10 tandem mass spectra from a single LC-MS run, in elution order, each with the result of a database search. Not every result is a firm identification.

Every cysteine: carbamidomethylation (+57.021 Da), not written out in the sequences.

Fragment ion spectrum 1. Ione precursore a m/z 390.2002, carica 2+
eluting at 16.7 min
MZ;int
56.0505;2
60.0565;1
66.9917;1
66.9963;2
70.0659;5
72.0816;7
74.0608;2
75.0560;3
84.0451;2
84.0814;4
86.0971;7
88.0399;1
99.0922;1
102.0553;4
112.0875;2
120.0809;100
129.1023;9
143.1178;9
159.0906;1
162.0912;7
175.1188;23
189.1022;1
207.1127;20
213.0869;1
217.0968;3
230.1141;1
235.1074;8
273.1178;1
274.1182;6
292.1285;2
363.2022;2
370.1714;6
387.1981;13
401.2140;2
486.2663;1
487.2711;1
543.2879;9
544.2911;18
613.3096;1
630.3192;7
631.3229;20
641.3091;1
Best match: GVAEEFK
Probability correct: 60%
Ion assignments: 72.0816 immonium V, 84.0451 immonium E-18, 84.0814 immonium K-17, 102.0553 immonium E, 120.0809 immonium F, 129.1023 a2
Looks chimeric with: FSGVPDR [z=2] - 175.1188 y1, 235.1074 b2, 292.1285 b3, 387.1981 y3, 486.2663 y4, 543.2879 y5, 630.3192 y6

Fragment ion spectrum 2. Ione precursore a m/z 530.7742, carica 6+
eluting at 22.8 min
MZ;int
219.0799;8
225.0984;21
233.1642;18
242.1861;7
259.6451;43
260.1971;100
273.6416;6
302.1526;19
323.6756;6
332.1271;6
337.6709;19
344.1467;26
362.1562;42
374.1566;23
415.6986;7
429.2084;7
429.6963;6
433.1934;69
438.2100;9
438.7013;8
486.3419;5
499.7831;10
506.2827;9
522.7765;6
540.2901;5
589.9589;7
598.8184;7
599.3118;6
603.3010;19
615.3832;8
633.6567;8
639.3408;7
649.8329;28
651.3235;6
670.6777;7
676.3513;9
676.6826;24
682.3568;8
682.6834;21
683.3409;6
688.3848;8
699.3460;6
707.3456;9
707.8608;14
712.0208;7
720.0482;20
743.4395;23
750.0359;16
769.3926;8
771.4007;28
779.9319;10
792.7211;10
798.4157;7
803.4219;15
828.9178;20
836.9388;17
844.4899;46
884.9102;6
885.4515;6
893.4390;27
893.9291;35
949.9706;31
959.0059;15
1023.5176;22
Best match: SHHALGANSFIEDKDTGELRRPHHVDLK
Probability correct: 90%
Theoretical neutral mass: 3178.6020 Da
Mass error: -0.2 ppm
Ion assignments: 225.0984 b2, 242.1861 y2-18, 260.1971 y2, 273.6416 b5^2, 302.1526 b6^2, 337.6709 b7^2, 344.1467 b3-18, 362.1562 b3, 429.2084 b9-18^2, 429.6963 b9-17^2, 433.1934 b4, 438.2100 b9^2, 603.3010 b6, 639.3408 y16^3, 682.3568 y17^3, 720.0482 y18^3, 836.9388 y14^2

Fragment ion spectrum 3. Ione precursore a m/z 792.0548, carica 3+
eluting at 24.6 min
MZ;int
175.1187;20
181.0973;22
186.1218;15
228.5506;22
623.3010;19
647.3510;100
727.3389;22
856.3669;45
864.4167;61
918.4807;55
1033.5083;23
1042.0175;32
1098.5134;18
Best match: YQEEGRPAVVFGGKEYGTGSSR
Probability correct: 90%
Theoretical neutral mass: 2373.1349 Da
Mass error: +3.2 ppm
Ion assignments: 175.1187 y1, 623.3010 y12^2, 727.3389 y7, 856.3669 y8, 1033.5083 y20-17^2, 1042.0175 y20^2, 1098.5134 y11

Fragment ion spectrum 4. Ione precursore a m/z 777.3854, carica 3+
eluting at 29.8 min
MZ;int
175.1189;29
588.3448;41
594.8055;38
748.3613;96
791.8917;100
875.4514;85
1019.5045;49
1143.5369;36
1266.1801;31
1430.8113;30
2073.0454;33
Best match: DGGIKYNPPSGGPAGSDATSAIAAR
Probability correct: 90%
Theoretical neutral mass: 2329.1299 Da
Mass error: +1.9 ppm
Ion assignments: 175.1189 y1, 588.3448 y6, 748.3613 b7, 791.8917 y18^2, 875.4514 y9, 1019.5045 y11, 1143.5369 b12

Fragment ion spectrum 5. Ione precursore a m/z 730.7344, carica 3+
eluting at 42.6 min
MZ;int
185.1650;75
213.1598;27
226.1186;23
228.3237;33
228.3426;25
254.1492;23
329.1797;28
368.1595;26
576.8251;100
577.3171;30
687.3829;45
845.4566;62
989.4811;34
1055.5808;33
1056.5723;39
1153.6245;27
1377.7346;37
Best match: ISAAVTAAQPAGPPLSASSLQPR
Probability correct: 60%
Ion assignments: 226.1186 int. QP, 254.1492 b3-18, 576.8251 y11^2, 687.3829 y6, 845.4566 y8, 1055.5808 y10, 1377.7346 y14

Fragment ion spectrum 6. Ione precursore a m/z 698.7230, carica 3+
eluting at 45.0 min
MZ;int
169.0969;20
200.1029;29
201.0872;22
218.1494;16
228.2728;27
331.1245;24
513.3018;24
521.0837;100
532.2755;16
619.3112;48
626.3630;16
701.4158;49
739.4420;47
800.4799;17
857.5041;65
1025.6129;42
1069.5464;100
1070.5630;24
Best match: TSRPLAISAGDPAGVGAEIIAK
Probability correct: 90%
Theoretical neutral mass: 2093.1481 Da
Mass error: -0.4 ppm
Ion assignments: 169.0969 int. PA, 201.0872 int. AE, 218.1494 y2, 331.1245 int. SAGD, 513.3018 y11^2, 626.3630 b6, 701.4158 y7, 739.4420 b7, 800.4799 y8, 857.5041 y9, 1069.5464 b11

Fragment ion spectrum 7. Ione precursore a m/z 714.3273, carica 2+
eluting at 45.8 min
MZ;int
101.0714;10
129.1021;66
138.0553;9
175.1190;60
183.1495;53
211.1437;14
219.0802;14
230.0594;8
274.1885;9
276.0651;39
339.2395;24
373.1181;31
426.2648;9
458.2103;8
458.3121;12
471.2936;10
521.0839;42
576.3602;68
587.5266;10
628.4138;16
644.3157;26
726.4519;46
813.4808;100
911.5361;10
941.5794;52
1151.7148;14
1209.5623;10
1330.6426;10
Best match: AM[Oxidation]AAEFFPGMPSR
Probability correct: 90%
Theoretical neutral mass: 1426.6373 Da
Mass error: +1.9 ppm
Ion assignments: 175.1190 y1, 219.0802 b2, 644.3157 y6, 1209.5623 y11

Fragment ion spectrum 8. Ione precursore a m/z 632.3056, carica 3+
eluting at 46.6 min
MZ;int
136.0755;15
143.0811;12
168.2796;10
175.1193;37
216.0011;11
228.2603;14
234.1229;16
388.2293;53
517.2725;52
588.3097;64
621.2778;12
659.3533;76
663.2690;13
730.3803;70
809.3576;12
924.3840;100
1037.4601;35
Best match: NFDRFEDLQAAAEAAAR
Probability correct: 99%
Theoretical neutral mass: 1893.8969 Da
Mass error: -1.0 ppm
Ion assignments: 143.0811 int. AA, 175.1193 y1, 234.1229 a2, 388.2293 y4, 517.2725 y5, 588.3097 y6, 659.3533 y7, 730.3803 y8, 809.3576 b6, 924.3840 b7, 1037.4601 b8

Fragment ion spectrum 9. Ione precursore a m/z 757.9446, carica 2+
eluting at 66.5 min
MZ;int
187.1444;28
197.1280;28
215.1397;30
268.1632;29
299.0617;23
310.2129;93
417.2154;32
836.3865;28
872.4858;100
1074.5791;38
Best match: ITLLTTPPFEALAK
Probability correct: 60%
Ion assignments: 187.1444 a2, 197.1280 b2-18, 215.1397 b2, 310.2129 b3-18, 872.4858 y8, 1074.5791 y10

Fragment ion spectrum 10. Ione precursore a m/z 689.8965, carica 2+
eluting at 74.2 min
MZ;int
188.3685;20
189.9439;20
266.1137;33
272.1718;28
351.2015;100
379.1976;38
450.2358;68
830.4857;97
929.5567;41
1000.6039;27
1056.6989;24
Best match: [Gln->pyro-Glu]-QGPIAVGQIFLPR
Probability correct: 90%
Theoretical neutral mass: 1377.7769 Da
Mass error: +1.1 ppm
Ion assignments: 266.1137 b3, 272.1718 y2, 351.2015 a4, 379.1976 b4, 450.2358 b5, 830.4857 y7, 929.5567 y8

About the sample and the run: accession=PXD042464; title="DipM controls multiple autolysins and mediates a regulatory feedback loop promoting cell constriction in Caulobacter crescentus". Material from Caulobacter vibrioides was analysed. Sample details: strain: NA1000 derivative; material: cells; extract: anti-FLAG co-immunoprecipitation after formaldehyde crosslinking. The protein sample was treated with trypsin for digestion. How were the spectra acquired? On Q Exactive Plus, using HCD.